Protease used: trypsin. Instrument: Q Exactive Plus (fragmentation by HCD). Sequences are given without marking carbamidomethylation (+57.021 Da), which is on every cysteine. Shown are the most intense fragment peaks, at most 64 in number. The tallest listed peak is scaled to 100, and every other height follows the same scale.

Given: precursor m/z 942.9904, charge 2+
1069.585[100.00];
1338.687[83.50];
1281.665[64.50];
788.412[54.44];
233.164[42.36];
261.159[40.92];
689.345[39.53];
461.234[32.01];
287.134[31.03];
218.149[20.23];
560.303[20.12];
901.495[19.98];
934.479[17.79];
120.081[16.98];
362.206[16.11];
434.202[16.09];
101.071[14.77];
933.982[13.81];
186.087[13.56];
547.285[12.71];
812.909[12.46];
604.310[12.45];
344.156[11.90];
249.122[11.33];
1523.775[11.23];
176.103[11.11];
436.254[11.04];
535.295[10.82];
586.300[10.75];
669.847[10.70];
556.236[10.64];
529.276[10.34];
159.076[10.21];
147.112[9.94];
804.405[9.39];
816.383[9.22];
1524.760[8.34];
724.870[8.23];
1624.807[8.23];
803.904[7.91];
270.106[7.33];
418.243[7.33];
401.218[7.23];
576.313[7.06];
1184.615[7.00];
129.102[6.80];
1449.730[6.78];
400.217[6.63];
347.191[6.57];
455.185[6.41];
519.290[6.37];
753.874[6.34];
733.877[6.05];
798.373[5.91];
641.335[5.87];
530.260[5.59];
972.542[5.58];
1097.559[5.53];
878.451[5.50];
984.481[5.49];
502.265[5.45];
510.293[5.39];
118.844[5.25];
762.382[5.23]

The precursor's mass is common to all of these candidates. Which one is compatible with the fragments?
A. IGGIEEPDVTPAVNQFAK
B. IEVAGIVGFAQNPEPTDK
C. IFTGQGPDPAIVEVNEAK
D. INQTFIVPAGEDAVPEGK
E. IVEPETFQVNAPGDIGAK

Answer: C
b and y ions matched in the spectrum: 2 for A, 1 for B, 28 for C, 4 for D and 4 for E.

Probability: 99%
Marked peaks: imm. Q at 101.071 | imm. F at 120.081 | y1-H2O at 129.102 | y1 at 147.112 | int. TG at 159.076 | int. GQ at 186.087 | y2 at 218.149 | a2 at 233.164 | int. FT at 249.122 | b2 at 261.159 | int. GPD at 270.106 | int. TGQ at 287.134 | int. TGQG at 344.156 | y3 at 347.191 | b3 at 362.206 | b4-H2O at 401.218 | int. FTGQ at 434.202 | y4 at 461.234 | int. PAIVE at 510.293 | a5 at 519.290 | b5-H2O at 529.276 | b5-NH3 at 530.260 | y10 2+ at 535.295 | b5 at 547.285 | y5 at 560.303 | a6 at 576.313 | b6-H2O at 586.300 | b6 at 604.310 | y12 2+ at 641.335 | y13 2+ at 669.847 | y6 at 689.345 | y14-H2O 2+ at 724.870 | y14 2+ at 733.877 | y15-NH3 2+ at 753.874 | y15 2+ at 762.382 | y7 at 788.412 | b8-H2O at 798.373 | y16-H2O 2+ at 803.904 | y16-H2O 2+ isotope at 804.405 | y16 2+ at 812.909 | b8 at 816.383 | y8 at 901.495 | prec-H2O 2+ at 933.982 | prec-NH3 2+ at 934.479 | y9 at 972.542 | b10 at 984.481 | y10 at 1069.585 | b11 at 1097.559 | y11 at 1184.615 | y12 at 1281.665 | y13 at 1338.687 | y14-NH3 at 1449.730 | y15 at 1523.775 | y16 at 1624.807